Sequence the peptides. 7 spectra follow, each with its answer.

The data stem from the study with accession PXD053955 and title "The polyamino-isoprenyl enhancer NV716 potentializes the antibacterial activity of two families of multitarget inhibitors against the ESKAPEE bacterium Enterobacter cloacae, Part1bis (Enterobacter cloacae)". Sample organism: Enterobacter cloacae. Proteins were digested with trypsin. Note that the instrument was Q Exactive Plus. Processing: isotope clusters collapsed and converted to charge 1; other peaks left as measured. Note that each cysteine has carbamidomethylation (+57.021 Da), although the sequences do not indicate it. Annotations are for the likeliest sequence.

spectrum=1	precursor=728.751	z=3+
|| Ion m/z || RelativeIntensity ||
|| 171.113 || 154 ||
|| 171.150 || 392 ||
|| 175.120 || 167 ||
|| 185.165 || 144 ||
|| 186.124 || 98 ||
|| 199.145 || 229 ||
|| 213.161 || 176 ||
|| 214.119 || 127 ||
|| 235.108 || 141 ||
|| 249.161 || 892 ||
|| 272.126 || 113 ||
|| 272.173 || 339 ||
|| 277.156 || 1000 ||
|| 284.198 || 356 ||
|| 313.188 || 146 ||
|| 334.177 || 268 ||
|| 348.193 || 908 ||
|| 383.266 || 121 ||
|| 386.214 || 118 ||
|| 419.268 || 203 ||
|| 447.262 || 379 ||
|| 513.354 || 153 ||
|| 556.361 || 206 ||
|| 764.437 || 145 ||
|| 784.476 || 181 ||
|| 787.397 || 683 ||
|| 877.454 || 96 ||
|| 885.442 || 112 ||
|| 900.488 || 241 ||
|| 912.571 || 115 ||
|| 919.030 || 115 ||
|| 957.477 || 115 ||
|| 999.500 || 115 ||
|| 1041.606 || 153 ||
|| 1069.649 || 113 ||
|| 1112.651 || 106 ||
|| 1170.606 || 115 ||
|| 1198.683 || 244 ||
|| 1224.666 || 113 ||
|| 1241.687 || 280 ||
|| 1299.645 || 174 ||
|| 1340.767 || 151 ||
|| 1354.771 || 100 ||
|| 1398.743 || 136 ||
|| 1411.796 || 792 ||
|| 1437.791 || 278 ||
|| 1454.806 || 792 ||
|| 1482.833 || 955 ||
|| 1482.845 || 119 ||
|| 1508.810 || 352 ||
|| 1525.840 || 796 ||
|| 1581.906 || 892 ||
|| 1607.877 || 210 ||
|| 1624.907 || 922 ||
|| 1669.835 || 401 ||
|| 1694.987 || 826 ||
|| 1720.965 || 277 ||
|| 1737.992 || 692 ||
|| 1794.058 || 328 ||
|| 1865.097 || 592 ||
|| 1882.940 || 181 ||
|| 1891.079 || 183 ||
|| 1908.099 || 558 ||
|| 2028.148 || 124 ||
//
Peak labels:
| m/z | ion |
|---|---|
| 175.120 | y1 |
| 272.173 | y2 |
| 556.361 | y4 |
| 784.476 | y6 |
| 912.571 | y7 |
| 1041.606 | y8 |
| 1112.651 | y9 |
| 1241.687 | y10 |
| 1340.767 | y11 |
| 1454.806 | y13 |
| 1525.840 | y14 |
| 1624.907 | y15 |
| 1737.992 | y16 |
| 919.030 | y17²⁺ |
| 1908.099 | y18 |
| 277.156 | b2 |
| 348.193 | b3 |
| 447.262 | b4 |
| 1224.666 | y10-NH3 |
| 1437.791 | y13-NH3 |
| 1508.810 | y14-NH3 |
| 1607.877 | y15-NH3 |
| 1720.965 | y16-NH3 |
| 1891.079 | y18-NH3 |
| 249.161 | a2 |
| 419.268 | a4 |
| 171.113 | internal AV |
| 185.165 | internal VL-CO |
| 213.161 | internal VL |
| 214.119 | internal GGV |
| 235.108 | internal YA |
| 284.198 | internal AVL |
| 334.177 | internal YAV |
| 383.266 | internal AVLV |
Candidate peptides:
#1 IYAVLVAGGVEAEKLDK[Carbamyl]LPR (very likely)
Calculated mass: 2183.2314 Da | Order not fixed by the main ion series: I1-Y2, L15-D16, K17-L18

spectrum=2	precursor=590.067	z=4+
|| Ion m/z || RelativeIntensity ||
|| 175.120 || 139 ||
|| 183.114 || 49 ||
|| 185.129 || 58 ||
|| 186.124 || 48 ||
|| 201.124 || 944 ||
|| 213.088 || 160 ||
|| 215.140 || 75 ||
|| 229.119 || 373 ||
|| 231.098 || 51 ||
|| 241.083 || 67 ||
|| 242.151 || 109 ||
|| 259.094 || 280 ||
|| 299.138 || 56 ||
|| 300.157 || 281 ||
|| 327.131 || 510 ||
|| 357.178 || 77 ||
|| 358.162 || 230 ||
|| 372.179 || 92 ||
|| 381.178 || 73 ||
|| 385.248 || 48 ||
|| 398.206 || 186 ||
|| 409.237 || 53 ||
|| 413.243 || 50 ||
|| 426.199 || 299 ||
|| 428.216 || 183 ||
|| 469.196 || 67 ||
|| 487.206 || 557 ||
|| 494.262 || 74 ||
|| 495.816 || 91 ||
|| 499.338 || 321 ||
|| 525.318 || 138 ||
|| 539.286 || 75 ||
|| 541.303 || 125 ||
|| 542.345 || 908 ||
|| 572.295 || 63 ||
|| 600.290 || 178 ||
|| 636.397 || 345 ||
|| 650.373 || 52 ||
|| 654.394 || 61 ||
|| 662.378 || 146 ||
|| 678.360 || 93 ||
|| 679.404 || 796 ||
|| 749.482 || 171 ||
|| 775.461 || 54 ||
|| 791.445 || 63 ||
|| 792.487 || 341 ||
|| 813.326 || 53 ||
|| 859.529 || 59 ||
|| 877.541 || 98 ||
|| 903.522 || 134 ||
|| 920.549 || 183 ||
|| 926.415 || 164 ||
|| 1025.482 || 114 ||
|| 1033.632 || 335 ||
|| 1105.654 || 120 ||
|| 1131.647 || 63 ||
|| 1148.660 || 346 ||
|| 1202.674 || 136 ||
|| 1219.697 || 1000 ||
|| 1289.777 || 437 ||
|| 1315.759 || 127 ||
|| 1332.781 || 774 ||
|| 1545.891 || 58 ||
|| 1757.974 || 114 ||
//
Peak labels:
| m/z | ion |
|---|---|
| 175.120 | y1 |
| 542.345 | y4 |
| 679.404 | y5 |
| 792.487 | y6 |
| 920.549 | y7 |
| 1033.632 | y8 |
| 1148.660 | y9 |
| 1219.697 | y10 |
| 1332.781 | y11 |
| 1545.891 | y13 |
| 1757.974 | y15 |
| 229.119 | b2 |
| 358.162 | b3 |
| 487.206 | b4 |
| 600.290 | b5 |
| 926.415 | b8 |
| 1025.482 | b9 |
| 525.318 | y4-NH3 |
| 662.378 | y5-NH3 |
| 775.461 | y6-NH3 |
| 903.522 | y7-NH3 |
| 1202.674 | y10-NH3 |
| 1315.759 | y11-NH3 |
| 469.196 | b4-H2O |
| 201.124 | a2 |
| 572.295 | a5 |
| 185.129 | internal IA |
| 213.088 | internal PD |
| 231.098 | internal EE-CO |
| 241.083 | internal EE-H2O |
| 242.151 | internal LQ |
| 259.094 | internal EE |
| 300.157 | internal IAD |
| 327.131 | internal PDN |
| 357.178 | internal DLQ |
| 372.179 | internal LEE |
| 413.243 | internal IADL |
| 426.199 | internal PDNV |
| 428.216 | internal ADLQ |
| 539.286 | internal PDNVI |
Candidate peptides:
#1 DLEEIPDNVIADLQIHPVK[Carbamyl]R (very likely)
Calculated mass: 2356.2387 Da | Order not fixed by the main ion series: D1-L2, P6-D7, P17-K19

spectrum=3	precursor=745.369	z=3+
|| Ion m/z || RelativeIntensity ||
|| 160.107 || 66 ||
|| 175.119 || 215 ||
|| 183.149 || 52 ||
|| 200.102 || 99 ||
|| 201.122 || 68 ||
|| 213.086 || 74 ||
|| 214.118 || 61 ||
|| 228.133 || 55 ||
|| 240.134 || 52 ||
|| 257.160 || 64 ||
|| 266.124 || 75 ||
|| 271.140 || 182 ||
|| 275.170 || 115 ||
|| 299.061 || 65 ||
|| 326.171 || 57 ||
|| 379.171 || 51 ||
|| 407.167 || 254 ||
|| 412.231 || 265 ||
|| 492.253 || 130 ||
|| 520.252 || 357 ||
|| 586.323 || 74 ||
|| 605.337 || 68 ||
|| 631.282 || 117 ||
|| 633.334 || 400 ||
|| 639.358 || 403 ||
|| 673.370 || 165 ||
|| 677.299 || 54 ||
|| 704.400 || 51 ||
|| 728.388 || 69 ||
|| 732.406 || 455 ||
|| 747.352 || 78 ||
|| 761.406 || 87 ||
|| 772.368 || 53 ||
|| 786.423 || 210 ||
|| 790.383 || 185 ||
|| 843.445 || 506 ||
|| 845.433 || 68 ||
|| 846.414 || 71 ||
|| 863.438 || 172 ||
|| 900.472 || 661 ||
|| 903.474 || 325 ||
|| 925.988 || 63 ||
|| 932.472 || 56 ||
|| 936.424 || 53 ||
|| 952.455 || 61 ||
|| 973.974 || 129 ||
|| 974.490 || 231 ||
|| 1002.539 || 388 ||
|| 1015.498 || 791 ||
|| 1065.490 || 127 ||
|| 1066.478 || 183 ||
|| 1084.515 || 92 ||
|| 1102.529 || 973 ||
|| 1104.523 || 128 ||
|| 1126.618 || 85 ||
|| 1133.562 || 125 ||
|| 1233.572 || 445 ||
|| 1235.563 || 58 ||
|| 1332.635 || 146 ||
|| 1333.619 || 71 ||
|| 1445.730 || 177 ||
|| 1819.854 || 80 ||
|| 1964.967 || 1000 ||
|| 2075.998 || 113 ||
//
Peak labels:
| m/z | ion |
|---|---|
| 275.170 | y2 |
| 412.231 | y3 |
| 639.358 | y6 |
| 786.423 | y7 |
| 843.445 | y8 |
| 900.472 | y9 |
| 271.140 | b3 |
| 677.299 | b7 |
| 790.383 | b8 |
| 903.474 | b9 |
| 1002.539 | b10 |
| 1133.562 | b11 |
| 257.160 | y2-H2O |
| 1084.515 | y11-NH3 |
| 973.974 | y19-NH3²⁺ |
| 772.368 | b8-H2O |
| 846.414 | b18-H2O²⁺ |
| 228.133 | internal GGI |
| 407.167 | internal PGDH |
| 520.252 | internal PGDHI |
| 633.334 | internal PGDHIL |
Candidate peptides:
#1 AAQPGDHILVMSNGGFGGIHQK (very likely)
Calculated mass: 2233.1062 Da | Order not fixed by the main ion series: A1-Q3, P4-H7, S12-N13, G17-I19, Q21-K22

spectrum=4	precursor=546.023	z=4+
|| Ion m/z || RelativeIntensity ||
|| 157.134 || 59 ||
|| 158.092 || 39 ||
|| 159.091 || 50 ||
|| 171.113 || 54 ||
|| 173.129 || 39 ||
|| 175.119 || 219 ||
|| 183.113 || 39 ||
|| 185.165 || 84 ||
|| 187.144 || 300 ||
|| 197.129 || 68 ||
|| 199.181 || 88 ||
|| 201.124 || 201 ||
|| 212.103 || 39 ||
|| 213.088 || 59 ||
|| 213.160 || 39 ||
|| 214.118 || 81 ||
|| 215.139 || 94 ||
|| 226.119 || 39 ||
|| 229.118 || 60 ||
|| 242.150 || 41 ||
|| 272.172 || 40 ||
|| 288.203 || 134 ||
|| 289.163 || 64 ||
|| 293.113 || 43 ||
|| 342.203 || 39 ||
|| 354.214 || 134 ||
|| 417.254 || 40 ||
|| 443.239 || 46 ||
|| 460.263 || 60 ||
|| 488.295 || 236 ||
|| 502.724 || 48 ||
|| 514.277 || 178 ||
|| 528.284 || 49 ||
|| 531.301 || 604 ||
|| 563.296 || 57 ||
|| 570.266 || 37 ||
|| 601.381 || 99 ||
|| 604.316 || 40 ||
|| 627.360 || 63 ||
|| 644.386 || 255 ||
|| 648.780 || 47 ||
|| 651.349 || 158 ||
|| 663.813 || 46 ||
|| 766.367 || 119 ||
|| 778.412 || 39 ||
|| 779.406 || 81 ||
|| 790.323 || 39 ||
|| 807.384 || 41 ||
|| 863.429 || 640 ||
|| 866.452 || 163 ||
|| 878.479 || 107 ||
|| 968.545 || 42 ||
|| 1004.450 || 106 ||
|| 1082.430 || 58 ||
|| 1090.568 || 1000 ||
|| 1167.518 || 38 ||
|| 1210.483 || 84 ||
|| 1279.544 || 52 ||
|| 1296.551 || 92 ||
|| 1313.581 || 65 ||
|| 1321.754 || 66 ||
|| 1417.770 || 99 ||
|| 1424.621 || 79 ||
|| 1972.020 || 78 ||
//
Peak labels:
| m/z | ion |
|---|---|
| 175.119 | y1 |
| 289.163 | y2 |
| 460.263 | y3 |
| 531.301 | y4 |
| 644.386 | y5 |
| 215.139 | b2 |
| 1004.450 | b8 |
| 502.724 | b8²⁺ |
| 1167.518 | b9 |
| 1296.551 | b10 |
| 648.780 | b10²⁺ |
| 1424.621 | b11 |
| 158.092 | y1-NH3 |
| 443.239 | y3-NH3 |
| 514.277 | y4-NH3 |
| 627.360 | y5-NH3 |
| 197.129 | b2-H2O |
| 187.144 | a2 |
Candidate peptides:
#1 TLNDM[Oxidation]RQEYEQLIAK[Carbamyl]NR (very likely)
Calculated mass: 2180.0644 Da | Order not fixed by the main ion series: T1-L2, N3-E8

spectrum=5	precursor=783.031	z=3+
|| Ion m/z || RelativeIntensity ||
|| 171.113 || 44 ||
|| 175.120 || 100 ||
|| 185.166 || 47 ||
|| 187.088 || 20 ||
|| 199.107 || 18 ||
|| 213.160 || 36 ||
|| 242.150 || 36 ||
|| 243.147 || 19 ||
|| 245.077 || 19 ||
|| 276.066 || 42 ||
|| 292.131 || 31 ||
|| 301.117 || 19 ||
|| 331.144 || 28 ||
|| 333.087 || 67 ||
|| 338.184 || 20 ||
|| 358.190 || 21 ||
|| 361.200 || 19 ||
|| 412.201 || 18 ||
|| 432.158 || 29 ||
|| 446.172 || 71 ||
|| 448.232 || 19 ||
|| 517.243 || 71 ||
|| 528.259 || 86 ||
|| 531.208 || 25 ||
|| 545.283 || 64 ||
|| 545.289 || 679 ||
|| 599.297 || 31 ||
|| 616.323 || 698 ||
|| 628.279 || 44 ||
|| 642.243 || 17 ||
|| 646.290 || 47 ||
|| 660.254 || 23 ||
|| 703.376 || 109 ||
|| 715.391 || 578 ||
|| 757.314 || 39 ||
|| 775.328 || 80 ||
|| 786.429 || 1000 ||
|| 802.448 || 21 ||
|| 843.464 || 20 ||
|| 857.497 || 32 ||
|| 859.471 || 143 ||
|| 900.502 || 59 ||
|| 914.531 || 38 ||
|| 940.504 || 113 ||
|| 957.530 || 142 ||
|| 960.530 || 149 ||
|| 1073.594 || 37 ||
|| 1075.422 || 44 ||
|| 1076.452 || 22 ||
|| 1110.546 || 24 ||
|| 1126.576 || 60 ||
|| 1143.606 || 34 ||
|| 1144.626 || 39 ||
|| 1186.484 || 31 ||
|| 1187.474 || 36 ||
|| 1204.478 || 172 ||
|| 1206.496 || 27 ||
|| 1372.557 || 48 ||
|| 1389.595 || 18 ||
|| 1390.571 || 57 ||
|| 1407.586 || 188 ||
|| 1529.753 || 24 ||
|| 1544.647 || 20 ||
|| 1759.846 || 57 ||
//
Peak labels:
| m/z | ion |
|---|---|
| 175.120 | y1 |
| 361.200 | y2 |
| 448.232 | y3 |
| 545.283 | y4 |
| 616.323 | y5 |
| 715.391 | y6 |
| 786.429 | y7 |
| 957.530 | y8 |
| 1143.606 | y9 |
| 171.113 | b2 |
| 331.144 | b3 |
| 446.172 | b4 |
| 646.290 | b6 |
| 775.328 | b7 |
| 1204.478 | b11 |
| 1390.571 | b12 |
| 528.259 | y4-NH3 |
| 599.297 | y5-NH3 |
| 940.504 | y8-NH3 |
| 1126.576 | y9-NH3 |
| 628.279 | b6-H2O |
| 757.314 | b7-H2O |
| 1372.557 | b12-H2O |
| 1544.647 | b13-NH3 |
| 242.150 | internal AVA |
| 243.147 | internal K[Carbamyl]A |
| 245.077 | internal DE |
| 276.066 | internal CD |
| 301.117 | internal GQD |
| 333.087 | internal GCD |
| 358.190 | internal WK[Carbamyl] |
| 432.158 | internal GCDV |
Candidate peptides:
#1 LGCDVTEGQDEWK[Carbamyl]AVAPSWR (very likely)
Calculated mass: 2346.0699 Da | Order not fixed by the main ion series: L1-G2, V5-T6, G8-E11

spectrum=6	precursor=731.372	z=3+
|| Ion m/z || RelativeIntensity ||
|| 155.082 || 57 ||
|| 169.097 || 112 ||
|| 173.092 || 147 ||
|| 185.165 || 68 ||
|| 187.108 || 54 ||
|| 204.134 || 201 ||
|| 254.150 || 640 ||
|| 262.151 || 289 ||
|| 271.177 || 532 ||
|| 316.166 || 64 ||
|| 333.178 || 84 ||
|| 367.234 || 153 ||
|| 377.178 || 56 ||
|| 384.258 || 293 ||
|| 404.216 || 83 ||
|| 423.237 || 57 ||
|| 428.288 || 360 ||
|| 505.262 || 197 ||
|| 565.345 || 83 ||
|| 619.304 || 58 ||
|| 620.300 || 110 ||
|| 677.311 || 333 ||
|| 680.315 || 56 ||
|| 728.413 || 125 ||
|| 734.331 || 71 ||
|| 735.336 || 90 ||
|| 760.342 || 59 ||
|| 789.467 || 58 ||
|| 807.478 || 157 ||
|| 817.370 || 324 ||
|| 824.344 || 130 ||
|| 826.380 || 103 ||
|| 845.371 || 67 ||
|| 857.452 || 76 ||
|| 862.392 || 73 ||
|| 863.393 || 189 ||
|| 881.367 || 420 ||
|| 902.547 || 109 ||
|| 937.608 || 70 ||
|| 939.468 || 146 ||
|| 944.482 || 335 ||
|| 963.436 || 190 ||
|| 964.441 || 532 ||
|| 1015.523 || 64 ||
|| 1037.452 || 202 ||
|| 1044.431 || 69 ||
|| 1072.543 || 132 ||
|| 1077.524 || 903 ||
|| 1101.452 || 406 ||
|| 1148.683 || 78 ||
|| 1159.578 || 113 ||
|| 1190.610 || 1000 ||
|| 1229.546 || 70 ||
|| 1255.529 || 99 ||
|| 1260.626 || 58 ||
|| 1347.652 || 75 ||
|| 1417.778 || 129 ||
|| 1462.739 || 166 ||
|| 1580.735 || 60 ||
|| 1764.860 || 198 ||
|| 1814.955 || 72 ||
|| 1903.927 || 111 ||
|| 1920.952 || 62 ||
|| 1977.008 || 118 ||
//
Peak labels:
| m/z | ion |
|---|---|
| 204.134 | y2 |
| 333.178 | y3 |
| 404.216 | y4 |
| 505.262 | y5 |
| 677.311 | y7 |
| 824.344 | y8 |
| 881.367 | y9 |
| 1044.431 | y10 |
| 1101.452 | y11 |
| 1920.952 | y18 |
| 173.092 | b2 |
| 807.478 | b8 |
| 1148.683 | b11 |
| 187.108 | y2-NH3 |
| 817.370 | y9-CH4SO |
| 1037.452 | y11-CH4SO |
| 1255.529 | y12-NH3 |
| 735.336 | y14-NH3²⁺ |
| 1903.927 | y18-NH3 |
| 155.082 | b2-H2O |
| 254.150 | b3-H2O |
| 367.234 | b4-H2O |
| 789.467 | b8-H2O |
| 902.547 | b9-H2O |
| 423.237 | internal LAHT |
Candidate peptides:
#1 ATVILAHTIK[Carbamyl]GYGM[Oxidation]GDTAEGK (very likely)
Calculated mass: 2191.0943 Da | Order not fixed by the main ion series: A1-T2, I4-T8, I9-K10, G15-D16, G20-K21

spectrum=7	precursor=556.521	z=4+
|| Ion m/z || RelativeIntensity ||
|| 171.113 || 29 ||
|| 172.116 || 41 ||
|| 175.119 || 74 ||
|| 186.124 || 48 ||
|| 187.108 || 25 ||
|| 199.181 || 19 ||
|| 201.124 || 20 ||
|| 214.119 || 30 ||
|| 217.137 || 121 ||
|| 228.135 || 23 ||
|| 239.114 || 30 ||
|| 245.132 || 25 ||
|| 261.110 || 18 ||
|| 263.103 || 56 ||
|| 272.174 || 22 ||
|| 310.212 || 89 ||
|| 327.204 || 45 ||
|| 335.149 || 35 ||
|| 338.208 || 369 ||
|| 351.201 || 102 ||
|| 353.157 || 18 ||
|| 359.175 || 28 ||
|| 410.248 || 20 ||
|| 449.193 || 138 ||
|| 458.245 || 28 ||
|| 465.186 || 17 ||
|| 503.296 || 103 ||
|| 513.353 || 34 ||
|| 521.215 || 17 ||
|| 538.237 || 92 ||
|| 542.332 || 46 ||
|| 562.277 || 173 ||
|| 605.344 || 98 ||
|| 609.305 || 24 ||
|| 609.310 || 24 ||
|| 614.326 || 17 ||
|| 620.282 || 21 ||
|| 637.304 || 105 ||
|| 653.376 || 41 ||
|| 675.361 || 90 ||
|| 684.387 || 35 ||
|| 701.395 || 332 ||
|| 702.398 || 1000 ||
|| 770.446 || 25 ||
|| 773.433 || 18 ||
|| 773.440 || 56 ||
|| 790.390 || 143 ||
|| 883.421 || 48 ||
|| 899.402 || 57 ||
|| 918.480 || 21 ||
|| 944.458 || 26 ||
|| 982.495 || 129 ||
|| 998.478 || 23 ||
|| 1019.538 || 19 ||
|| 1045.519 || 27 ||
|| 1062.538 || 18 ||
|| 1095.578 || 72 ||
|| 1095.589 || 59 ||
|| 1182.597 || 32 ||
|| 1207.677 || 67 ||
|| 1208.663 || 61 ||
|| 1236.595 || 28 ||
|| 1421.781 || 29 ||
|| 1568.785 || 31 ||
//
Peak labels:
| m/z | ion |
|---|---|
| 175.119 | y1 |
| 335.149 | y2 |
| 449.193 | y3 |
| 562.277 | y4 |
| 675.361 | y5 |
| 790.390 | y6 |
| 1062.538 | y8 |
| 239.114 | b2 |
| 353.157 | b3 |
| 538.237 | b5 |
| 637.304 | b6 |
| 899.402 | b8 |
| 998.478 | b9 |
| 944.458 | y7-NH3 |
| 1045.519 | y8-NH3 |
| 521.215 | b5-NH3 |
| 261.110 | b5-NH3²⁺ |
| 620.282 | b6-NH3 |
| 609.310 | a6 |
Candidate peptides:
#1 THNQGVFDVYTK[Carbamyl]DILNCR (very likely)
Calculated mass: 2222.0539 Da | Order not fixed by the main ion series: T1-H2, Q4-G5, F7-D8, T11-K12